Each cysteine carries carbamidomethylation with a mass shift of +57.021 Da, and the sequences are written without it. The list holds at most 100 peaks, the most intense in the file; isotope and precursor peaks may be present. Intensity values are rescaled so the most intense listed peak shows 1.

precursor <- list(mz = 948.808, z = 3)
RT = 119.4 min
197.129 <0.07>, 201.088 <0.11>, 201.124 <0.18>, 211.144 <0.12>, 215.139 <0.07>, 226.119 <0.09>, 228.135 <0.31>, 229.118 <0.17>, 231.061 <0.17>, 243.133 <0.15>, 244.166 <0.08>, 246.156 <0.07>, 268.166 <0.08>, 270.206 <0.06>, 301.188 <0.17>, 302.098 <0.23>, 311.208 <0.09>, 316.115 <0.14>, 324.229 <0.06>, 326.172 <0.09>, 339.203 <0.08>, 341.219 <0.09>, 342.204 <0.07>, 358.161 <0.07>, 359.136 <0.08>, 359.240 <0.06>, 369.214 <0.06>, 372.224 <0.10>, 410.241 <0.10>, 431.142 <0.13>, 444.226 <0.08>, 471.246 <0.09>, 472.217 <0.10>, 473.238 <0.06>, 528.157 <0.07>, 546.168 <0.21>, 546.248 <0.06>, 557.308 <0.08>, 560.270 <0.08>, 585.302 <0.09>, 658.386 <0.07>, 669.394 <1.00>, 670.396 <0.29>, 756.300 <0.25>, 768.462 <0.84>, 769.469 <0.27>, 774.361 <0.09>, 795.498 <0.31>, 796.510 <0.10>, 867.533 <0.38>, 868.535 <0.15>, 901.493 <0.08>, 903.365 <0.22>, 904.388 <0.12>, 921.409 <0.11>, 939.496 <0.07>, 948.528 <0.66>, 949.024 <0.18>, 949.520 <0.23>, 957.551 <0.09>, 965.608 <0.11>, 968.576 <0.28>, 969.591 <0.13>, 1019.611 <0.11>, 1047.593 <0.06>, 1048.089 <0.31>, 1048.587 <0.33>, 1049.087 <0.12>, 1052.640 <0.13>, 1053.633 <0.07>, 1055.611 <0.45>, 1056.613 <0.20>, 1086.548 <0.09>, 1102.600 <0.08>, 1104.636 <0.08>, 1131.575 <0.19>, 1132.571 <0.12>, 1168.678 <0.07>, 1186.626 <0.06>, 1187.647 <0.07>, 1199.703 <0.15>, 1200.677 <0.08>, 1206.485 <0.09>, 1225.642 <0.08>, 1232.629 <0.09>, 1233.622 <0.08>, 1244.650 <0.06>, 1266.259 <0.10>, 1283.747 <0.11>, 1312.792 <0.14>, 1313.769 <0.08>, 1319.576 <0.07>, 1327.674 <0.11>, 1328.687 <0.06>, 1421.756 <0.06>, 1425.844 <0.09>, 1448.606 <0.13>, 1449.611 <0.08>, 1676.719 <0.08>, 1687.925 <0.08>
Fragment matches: 244.166 -> y2+ +PK, 301.188 -> y3+ +G, 372.224 -> y4+ +A, 669.394 -> y7+ +PSL, 768.462 -> y8+ +V, 867.533 -> y9+ +V, 968.576 -> y10+ +T, 1055.611 -> y11+ +S, 231.061 -> b2+ +DD, 302.098 -> b3+ +A, 431.142 -> b4+ +E, 546.168 -> b5+ +D, 756.300 -> b7+ +PI, 903.365 -> b8+ +F, 1206.485 -> b11+ +SDT, 1319.576 -> b12+ +L, 1448.606 -> b13+ +E, 1676.719 -> b15+ +LD, 528.157 -> b5-H2O+, 197.129 -> internal VP, 201.088 -> internal AE, 201.124 -> internal LS, 211.144 -> internal PI, 215.139 -> internal TL, 226.119 -> internal AGP, 229.118 -> internal LD, 243.133 -> internal LE, 316.115 -> internal DAE, 326.172 -> internal DPI, 339.203 -> internal LAGP, 342.204 -> internal LDL, 358.161 -> internal ELD, 369.214 -> internal PSLA, 471.246 -> internal LELD, 473.238 -> internal DPIF, 560.270 -> internal PIFSD, 670.396 -> y7+ M+1, 769.469 -> y8+ M+1, 868.535 -> y9+ M+1, 1056.613 -> y11+ M+1, 1449.611 -> b13+ M+1
Likeliest peptide: DDAEDPIFSDTLELDLSTVVPSLAGPK
Conf.: 0.50
Close rivals: DDAEDPLFSDTLELDLSTVVPSLAGPK (0.50)
Neutral mass: 2843.402 Da

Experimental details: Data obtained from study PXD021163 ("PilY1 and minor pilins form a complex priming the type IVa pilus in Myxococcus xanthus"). The sample analysed here came from Myxococcus xanthus DK 1622. Conditions of this sample: strain: DK1622 derivative. The protease used was trypsin. MS used: Q Exactive.